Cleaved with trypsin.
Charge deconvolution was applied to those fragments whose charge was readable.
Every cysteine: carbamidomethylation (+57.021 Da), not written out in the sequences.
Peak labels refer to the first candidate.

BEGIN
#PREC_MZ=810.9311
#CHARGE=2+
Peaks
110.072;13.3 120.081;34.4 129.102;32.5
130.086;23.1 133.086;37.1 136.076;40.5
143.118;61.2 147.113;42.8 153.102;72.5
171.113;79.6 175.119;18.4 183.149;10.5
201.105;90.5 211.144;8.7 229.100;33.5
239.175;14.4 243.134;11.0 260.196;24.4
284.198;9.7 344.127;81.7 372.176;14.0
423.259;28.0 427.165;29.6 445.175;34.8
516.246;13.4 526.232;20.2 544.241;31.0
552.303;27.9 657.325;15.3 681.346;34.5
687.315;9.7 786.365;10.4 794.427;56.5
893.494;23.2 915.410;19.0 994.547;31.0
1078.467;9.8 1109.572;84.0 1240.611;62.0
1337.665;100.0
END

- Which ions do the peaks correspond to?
  y1-H2O (129.102), y1-NH3 (130.086), immonium Y (136.076), a2 (143.118), y1 (147.113), b2-H2O (153.102), b2 (171.113), int LP-CO (183.149), int PM-CO (201.105), int LP (211.144), int PM (229.100), int IE (243.134), y2 (260.196), b3 (284.198), int PMD (344.127), int IEE (372.176), y3 (423.259), int PMDT (445.175), int PMDTV (544.241), y4 (552.303), int PMDTVI (657.325), y5 (681.346), y6 (794.427), y7 (893.494), y8 (994.547), y9 (1109.572), y10 (1240.611), y11 (1337.665)

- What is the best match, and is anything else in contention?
  - GLLPMDTVIEEYLK (0.99)

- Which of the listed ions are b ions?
  b2 and b3.

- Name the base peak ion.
  At m/z 1337.665 the ion is y11, which denotes the last 11 residues (PMDTVIEEYLK), charge 1+.

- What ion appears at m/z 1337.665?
  m/z 1337.665, ion y11, the last 11 residues (PMDTVIEEYLK), charge 1+.

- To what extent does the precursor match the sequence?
  Error -0.2 ppm vs. calculated m/z 810.9313.